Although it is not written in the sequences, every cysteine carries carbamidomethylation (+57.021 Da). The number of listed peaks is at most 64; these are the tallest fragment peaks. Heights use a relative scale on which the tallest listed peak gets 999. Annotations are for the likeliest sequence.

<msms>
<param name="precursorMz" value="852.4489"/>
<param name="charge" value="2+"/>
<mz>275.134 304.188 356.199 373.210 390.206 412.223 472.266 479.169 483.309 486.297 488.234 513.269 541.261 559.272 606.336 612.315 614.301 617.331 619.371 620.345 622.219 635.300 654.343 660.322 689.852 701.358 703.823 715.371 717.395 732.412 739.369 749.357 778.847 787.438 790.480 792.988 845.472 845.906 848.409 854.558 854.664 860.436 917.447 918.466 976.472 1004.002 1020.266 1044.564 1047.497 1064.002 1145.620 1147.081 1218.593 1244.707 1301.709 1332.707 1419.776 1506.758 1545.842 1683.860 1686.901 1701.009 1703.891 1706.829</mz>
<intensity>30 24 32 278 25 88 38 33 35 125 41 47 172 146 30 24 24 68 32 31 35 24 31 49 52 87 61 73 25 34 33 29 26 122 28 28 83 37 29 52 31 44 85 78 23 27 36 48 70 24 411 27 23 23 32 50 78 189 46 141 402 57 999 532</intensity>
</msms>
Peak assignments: 373.210 = y3 | 486.297 = y4 | 541.261 = b6-H2O | 559.272 = b6 | 617.331 = y5 | 660.322 = b7 | 787.438 = y7 | 860.436 = b8 | 917.447 = b9 | 1044.564 = y9 | 1145.620 = y10 | 1218.593 = b12 | 1244.707 = y11 | 1545.842 = y14 | 1703.891 = precursor
Suggested sequence: SAAETVTK(+72.02)GGIMLPEK
Estimated confidence: moderate, 75%

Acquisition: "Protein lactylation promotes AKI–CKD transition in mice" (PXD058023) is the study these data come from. The sample derives from Mus musculus. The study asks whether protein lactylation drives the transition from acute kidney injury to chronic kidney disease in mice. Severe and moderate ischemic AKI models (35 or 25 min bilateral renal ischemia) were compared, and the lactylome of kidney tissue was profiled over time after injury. Conditions of this sample: material: kidney. Proteolysis was carried out with trypsin. The mass spectrometer was timsTOF Pro. Fragments with a clear isotope pattern were recalculated as singly charged ions.